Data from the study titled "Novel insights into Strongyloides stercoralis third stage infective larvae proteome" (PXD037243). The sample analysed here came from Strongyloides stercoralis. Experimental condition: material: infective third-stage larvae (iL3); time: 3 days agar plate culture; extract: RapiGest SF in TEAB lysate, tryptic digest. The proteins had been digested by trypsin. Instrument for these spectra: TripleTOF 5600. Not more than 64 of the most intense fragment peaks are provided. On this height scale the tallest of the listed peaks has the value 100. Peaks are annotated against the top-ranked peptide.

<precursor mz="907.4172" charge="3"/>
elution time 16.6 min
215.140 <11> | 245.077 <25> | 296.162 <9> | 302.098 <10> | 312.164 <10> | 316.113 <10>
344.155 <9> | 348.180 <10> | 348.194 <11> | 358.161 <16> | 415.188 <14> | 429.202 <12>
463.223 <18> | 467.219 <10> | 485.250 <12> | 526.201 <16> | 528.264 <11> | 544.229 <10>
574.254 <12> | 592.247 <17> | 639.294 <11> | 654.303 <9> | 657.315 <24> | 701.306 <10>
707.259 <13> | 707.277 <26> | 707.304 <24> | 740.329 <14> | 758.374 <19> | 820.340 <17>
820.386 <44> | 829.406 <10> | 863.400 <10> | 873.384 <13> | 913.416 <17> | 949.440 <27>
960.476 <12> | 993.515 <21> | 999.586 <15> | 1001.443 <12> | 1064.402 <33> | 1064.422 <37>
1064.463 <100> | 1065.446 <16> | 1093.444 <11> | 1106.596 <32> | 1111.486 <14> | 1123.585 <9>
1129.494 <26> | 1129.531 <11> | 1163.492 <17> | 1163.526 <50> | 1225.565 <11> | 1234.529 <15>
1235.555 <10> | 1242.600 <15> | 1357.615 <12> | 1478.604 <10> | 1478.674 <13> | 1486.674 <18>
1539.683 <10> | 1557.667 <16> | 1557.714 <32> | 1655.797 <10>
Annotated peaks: 348.194 y4; 463.223 y5; 592.247 y6; 707.277 y7; 1064.422 y10; 1163.492 y11; 1234.529 y12; 1478.604 y14; 429.202 b4; 544.229 b5; 657.315 b6; 873.384 b8; 1001.443 b9; 1129.494 b10; 1242.600 b11; 1357.615 b12; 1486.674 b13; 1557.714 b14; 574.254 y6-H2O; 296.162 b3-H2O; 639.294 b6-H2O; 1111.486 b10-H2O; 1225.565 b11-NH3; 1539.683 b14-H2O; 215.140 a2; 302.098 int. ADD; 316.113 int. DEA; 358.161 int. LDE
Best candidate: EIADDLTDQQLDEAVDEIDEDGSGK
Estimated probability: 90%
Modified residues: none
Elemental formula: C110H174N28O52
Monoisotopic mass: 2719.1832 Da
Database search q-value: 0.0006
Neutral mass: 2719.230 Da